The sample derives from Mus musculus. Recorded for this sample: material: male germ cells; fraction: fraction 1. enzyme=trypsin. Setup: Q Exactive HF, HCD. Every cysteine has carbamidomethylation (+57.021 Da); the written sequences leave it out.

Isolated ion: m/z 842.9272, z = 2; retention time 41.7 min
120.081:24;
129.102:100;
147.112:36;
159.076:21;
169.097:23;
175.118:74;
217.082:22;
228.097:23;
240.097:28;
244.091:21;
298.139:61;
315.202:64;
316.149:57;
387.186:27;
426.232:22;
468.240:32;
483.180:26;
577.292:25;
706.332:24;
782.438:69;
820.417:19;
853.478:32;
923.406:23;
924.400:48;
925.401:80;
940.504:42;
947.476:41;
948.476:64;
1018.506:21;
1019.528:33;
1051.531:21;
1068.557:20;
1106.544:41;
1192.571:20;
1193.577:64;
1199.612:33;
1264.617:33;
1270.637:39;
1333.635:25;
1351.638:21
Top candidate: VSEVAMQSAPLEQPAK, probability 99%
PTMs: none
Formula: C72H121N19O25S
Error: -6.1 ppm
Matched intensity: 45%
Bond coverage: 9 of 15
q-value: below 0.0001
Species: Mus musculus
Neutral mass: 1683.840 Da
What each peak is: y(1) 147.112, y(3) 315.202, y(7) 782.438, y(8) 853.478, y(9) 940.504, y(10) 1068.557, y(11) 1199.612, y(12) 1270.637, b(3) 316.149, y(1)-H2O 129.102, y(4)-NH3 426.232, y(10)-NH3 1051.531, b(2)-H2O 169.097, b(3)-H2O 298.139, b(5)-H2O 468.240, internal-SEVA 387.186
Apparently also in the isolation window: ASSSSASSAGALESSLDR (2+), giving b(2) 159.076, y(1) 175.118, y(5) 577.292, y(6) 706.332, y(9) 947.476, y(10) 1018.506, y(12) 1192.571